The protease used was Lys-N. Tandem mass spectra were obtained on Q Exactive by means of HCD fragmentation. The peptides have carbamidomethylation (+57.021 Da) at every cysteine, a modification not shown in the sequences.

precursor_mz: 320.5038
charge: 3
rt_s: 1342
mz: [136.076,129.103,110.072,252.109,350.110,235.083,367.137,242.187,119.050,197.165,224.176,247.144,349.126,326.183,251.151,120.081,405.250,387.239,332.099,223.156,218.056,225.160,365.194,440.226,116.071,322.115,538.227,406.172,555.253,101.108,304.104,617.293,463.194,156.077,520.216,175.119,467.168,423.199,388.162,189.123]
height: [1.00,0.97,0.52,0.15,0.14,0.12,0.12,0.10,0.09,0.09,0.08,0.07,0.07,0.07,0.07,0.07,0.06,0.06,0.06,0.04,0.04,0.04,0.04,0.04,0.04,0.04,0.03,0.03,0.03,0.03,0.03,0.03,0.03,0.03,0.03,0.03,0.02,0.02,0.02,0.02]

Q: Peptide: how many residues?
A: 8 amino acid residues.

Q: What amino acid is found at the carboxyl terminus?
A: Glycine, written G.

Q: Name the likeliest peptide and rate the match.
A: KLYDNHLG - 99%

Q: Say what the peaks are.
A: 189.12 -> y_2, 326.18 -> y_3, 440.23 -> y_4, 555.25 -> y_5, 242.19 -> b_2, 405.25 -> b_3, 423.20 -> y_4-NH3, 538.23 -> y_5-NH3, 224.18 -> b_2-H2O, 225.16 -> b_2-NH3, 387.24 -> b_3-H2O, 617.29 -> b_5-NH3, 101.11 -> a_1, 223.16 -> internal HL-CO, 251.15 -> internal HL, 252.11 -> internal NH, 365.19 -> internal NHL, 367.14 -> internal DNH, 110.07 -> immonium H, 136.08 -> immonium Y

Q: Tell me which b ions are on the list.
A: b2 and b3.

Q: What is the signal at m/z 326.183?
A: What appears at m/z 326.183 is y_3, namely the last 3 residues (HLG), charge 1+.

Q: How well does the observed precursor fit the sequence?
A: The calculated m/z comes out at 320.5030, for an error of +2.4 ppm.